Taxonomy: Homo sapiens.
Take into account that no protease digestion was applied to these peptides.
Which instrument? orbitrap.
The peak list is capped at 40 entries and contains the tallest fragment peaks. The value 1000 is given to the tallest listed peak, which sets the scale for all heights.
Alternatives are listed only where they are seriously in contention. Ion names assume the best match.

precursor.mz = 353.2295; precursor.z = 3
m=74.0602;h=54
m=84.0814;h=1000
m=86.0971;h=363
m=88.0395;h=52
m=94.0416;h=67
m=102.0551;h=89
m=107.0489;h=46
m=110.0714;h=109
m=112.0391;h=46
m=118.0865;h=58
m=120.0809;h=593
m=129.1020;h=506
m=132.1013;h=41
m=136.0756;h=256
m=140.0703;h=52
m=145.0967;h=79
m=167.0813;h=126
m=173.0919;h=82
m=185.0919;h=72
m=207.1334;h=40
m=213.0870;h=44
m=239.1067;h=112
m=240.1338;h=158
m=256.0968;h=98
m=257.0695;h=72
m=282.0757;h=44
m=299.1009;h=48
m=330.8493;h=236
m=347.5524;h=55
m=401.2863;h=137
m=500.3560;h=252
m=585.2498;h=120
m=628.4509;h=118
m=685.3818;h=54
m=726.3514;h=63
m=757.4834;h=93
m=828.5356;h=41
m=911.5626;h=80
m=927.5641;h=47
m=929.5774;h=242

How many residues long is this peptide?
The peptide is 9 residues long.

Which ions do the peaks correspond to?
84.0814: immonium K-NH3 | 86.0971: immonium L/I | 500.3560: y4+ | 929.5774: y8+ | 401.2863: y3+ | 628.4509: y5+ | 102.0551: immonium E | 911.5626: y8-H2O+ | 347.5524: precursor-NH3+++ | 74.0602: immonium T | 828.5356: y7+ | 132.1013: y1+

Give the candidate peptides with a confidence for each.
KTAEKVRII
Conf.: 0.99

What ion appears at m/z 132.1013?
The ion at m/z 132.1013 is y1+, corresponding to the last residue (I), charge 1+.